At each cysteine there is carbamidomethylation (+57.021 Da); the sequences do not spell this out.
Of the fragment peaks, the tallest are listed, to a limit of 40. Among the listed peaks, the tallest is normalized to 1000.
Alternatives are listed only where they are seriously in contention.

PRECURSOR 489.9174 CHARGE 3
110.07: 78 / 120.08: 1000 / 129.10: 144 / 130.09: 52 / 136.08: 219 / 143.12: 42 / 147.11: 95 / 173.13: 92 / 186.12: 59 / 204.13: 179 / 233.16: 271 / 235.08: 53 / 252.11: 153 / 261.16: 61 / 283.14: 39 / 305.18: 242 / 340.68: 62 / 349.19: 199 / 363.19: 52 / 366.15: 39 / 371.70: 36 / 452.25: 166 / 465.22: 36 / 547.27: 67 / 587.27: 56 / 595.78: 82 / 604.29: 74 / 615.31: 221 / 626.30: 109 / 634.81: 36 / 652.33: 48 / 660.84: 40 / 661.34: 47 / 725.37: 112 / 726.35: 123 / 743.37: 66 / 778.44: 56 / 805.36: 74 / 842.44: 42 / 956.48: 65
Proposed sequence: FLNHNVQYFTGK
Confidence: 99%
Molecular formula: C69H98N18O18
Matched intensity: 83%
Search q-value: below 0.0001
Source protein: Translocation protein SEC62 (NEZAVI_LOCUS7002, A0A9P0MNN4)
Protein's organism: Nezara viridula
Neutral mass: 1466.730 Da
What each peak is:
- imm H, 110.07
- imm F, 120.08
- y1-H2O, 129.10
- y1-NH3, 130.09
- imm Y, 136.08
- y1, 147.11
- y2-H2O, 186.12
- y2, 204.13
- a2, 233.16
- int. NH, 252.11
- b2, 261.16
- y3, 305.18
- b6²⁺, 363.19
- int. NHN, 366.15
- y4, 452.25
- int. NHNV, 465.22
- y9²⁺, 547.27
- y10-NH3²⁺, 595.78
- y10²⁺, 604.29
- y5, 615.31
- b5, 626.30
- y11²⁺, 660.84
- y11²⁺ 13C, 661.34
- b6, 725.37
- y6-NH3, 726.35
- y6, 743.37
- y7, 842.44
- y8, 956.48

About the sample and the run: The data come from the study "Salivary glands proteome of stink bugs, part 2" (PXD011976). The sample material stems from Nezara viridula. Recorded for this sample: material: salivary glands; sex and stage: mature female; extract: soluble protein extract, trypsin digest. Digestion enzyme: trypsin. For these measurements the instrument was Q Exactive Plus.